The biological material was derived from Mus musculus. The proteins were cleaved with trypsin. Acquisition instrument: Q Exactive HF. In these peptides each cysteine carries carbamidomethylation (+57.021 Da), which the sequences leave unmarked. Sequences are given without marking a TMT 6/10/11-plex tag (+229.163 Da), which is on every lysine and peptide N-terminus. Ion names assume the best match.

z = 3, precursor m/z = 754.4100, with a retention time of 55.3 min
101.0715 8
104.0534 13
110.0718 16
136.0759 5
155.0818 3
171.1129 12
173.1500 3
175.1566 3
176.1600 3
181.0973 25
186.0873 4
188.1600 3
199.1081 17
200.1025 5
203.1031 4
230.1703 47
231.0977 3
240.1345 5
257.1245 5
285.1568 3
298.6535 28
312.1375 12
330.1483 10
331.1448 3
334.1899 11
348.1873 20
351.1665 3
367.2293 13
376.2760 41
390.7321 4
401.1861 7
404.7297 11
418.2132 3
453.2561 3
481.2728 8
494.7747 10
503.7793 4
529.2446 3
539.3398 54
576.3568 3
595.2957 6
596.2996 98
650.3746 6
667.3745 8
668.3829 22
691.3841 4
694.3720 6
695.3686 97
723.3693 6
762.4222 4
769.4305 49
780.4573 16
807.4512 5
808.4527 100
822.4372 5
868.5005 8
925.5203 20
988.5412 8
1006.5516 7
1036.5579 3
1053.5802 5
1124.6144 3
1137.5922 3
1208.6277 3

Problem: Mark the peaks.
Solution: 376.28 y1+ | 539.34 y2+ | 668.38 y3+ | 769.43 y4+ | 868.50 y5+ | 925.52 y6+ | 1053.58 y7+ | 1124.61 y8+ | 367.23 b1+ | 481.27 b2+ | 596.30 b3+ | 298.65 b3++ | 695.37 b4+ | 348.19 b4++ | 808.45 b5+ | 404.73 b5++ | 453.26 b6++ | 1006.55 b7+ | 503.78 b7++ | 1137.59 b8+ | 1208.63 b9+ | 650.37 y3-H2O+ | 1036.56 y7-NH3+ | 988.54 b7-H2O+ | 494.77 b7-H2O++ | 667.37 a4+ | 780.46 a5+ | 171.11 internal PT-CO | 181.10 internal PT-H2O | 186.09 internal QG | 199.11 internal PT | 200.10 internal AQ | 203.10 internal TE-CO | 231.10 internal TE | 257.12 internal AQG | 285.16 internal QGV | 312.14 internal PTM-H2O | 330.15 internal PTM | 331.14 internal MAQ | 401.19 internal PTMA | 529.24 internal PTMAQ | 101.07 imm Q | 104.05 imm M | 110.07 imm H | 136.08 imm Y | 230.17 cleaved tag

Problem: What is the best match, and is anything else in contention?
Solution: HNDVIPTMAQGVTEYK (99%)

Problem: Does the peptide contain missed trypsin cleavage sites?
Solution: Zero missed sites.